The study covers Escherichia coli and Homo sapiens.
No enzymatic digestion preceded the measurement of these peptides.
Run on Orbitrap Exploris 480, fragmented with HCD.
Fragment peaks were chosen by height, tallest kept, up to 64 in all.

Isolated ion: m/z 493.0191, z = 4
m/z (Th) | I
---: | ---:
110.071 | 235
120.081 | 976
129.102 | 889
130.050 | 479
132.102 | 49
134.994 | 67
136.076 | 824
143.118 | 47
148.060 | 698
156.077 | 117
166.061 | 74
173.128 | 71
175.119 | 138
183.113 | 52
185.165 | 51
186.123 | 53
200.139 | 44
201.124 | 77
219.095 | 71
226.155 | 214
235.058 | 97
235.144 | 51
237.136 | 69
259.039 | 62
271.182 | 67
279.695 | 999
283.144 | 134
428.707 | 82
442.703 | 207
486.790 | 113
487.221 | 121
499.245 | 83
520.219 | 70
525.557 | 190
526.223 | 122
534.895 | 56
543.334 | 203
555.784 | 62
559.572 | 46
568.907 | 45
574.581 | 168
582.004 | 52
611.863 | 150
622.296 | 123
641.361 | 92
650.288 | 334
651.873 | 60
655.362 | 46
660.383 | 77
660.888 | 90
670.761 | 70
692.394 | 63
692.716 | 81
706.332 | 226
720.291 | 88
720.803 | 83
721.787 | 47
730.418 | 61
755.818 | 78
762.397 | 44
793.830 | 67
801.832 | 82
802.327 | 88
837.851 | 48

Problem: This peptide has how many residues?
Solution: Its length is 16 residues.

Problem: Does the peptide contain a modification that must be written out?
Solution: Yes, this peptide has acetylation on the N-terminus.

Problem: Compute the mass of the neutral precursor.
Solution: The m/z less the proton mass (1.00728), all multiplied by 4, is 1968.047 Da.

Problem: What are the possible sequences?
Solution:
1) (+42.01)-SRGGSYPHLLWDVRKR (prob. 0.99)

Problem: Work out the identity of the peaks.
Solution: 110.071 = H immonium, 130.050 = b1, 136.076 = Y immonium, 175.119 = y1, 271.182 = y4-NH3 2+, 279.695 = y4 2+, 442.703 = b8 2+, 486.790 = y7 2+, 487.221 = b5, 499.245 = b9 2+, 543.334 = y8 2+, 555.784 = b10 2+, 611.863 = y9 2+, 622.296 = a6, 650.288 = b6, 651.873 = y10-NH3 2+, 660.383 = y10 2+, 660.888 = y10 2+ 13C, 706.332 = b12 2+, 762.397 = int(PHLLWD)

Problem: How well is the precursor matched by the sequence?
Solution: The computed m/z is 493.0183; the error is therefore +1.6 ppm.

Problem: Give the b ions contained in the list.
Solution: b1, b5, b6, b8, b9, b10 and b12.

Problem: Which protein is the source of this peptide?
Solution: DDB1- and CUL4-associated factor 6 (DCAF6, Q58WW2, Homo sapiens), residues 2 to 17.